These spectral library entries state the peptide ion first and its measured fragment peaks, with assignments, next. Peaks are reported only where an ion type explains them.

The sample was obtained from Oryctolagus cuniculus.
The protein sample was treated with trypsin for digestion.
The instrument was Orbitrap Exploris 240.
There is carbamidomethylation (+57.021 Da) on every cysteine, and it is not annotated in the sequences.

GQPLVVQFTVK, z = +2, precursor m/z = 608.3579
120.081 100 immonium F
129.102 69 y1-H2O
130.086 44 y1-NH3
147.113 50 y1
158.092 14 a2
169.061 24 b2-NH3
186.088 32 b2
721.429 26 y6
820.497 32 y7
933.583 14 y8
1030.634 16 y9
Confidence: secure, 99%

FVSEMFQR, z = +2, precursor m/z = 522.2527
112.087 4 immonium R-NH3
120.081 100 immonium F
158.092 4 y1-NH3
159.113 7 internal VS-CO
175.119 21 y1
187.108 4 internal VS
189.088 4 internal SE-CO
217.081 7 internal SE
219.149 40 a2
247.144 4 b2
286.151 4 y2-NH3
303.178 2 y2
334.177 2 b3
348.123 4 internal SEM
433.219 3 y3-NH3
450.246 5 y3
581.287 12 y4
710.331 5 y5
797.362 57 y6
896.431 7 y7
Confidence: secure, 99%